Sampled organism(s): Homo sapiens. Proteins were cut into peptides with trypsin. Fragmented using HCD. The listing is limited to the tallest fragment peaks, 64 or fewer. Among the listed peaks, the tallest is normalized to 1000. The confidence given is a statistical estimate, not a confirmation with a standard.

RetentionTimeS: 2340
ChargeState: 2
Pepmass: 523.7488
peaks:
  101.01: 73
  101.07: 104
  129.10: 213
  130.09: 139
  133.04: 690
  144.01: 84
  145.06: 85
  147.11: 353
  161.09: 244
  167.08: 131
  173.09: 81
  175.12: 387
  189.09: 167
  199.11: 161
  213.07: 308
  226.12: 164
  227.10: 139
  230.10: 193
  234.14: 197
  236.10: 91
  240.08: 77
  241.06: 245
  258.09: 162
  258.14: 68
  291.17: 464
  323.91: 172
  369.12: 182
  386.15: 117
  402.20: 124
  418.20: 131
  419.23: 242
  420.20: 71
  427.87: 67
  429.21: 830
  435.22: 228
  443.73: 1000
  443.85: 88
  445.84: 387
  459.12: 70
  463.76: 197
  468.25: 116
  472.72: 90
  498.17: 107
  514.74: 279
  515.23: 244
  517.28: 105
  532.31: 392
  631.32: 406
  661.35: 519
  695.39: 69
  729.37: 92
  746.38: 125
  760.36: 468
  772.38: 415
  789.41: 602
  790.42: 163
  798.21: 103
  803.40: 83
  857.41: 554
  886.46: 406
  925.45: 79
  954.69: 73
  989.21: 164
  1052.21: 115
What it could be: {"C(cam)PQELQGSK": "99%"}
PTMs: carbamidomethylation on C1; Elemental formula: C42H71N13O16S; Backbone bonds with an ion: 8 of 8; Protein match: Spatacsin (SPG11, Q96JI7)
Peak assignments: {"y1+": 147.11, "y2+": 234.14, "y3+": 291.17, "y4+": 419.23, "y5+": 532.31, "y6+": 661.35, "y7+": 789.41, "y8+": 886.46, "y8++": 443.73, "b2+": 258.09, "b3+": 386.15, "y1-H2O+": 129.10, "y1-NH3+": 130.09, "y4-NH3+": 402.20, "y5-NH3++": 258.14, "y7-NH3+": 772.38, "y8-NH3++": 435.22, "b2-H2O+": 240.08, "b3-NH3+": 369.12, "b4-NH3+": 498.17, "a1+": 133.04, "a2+": 230.10, "parent-H2O++": 514.74, "parent-NH3++": 515.23, "int GS": 145.06, "int PQ": 226.12, "int PQEL": 468.25, "Q immonium": 101.07}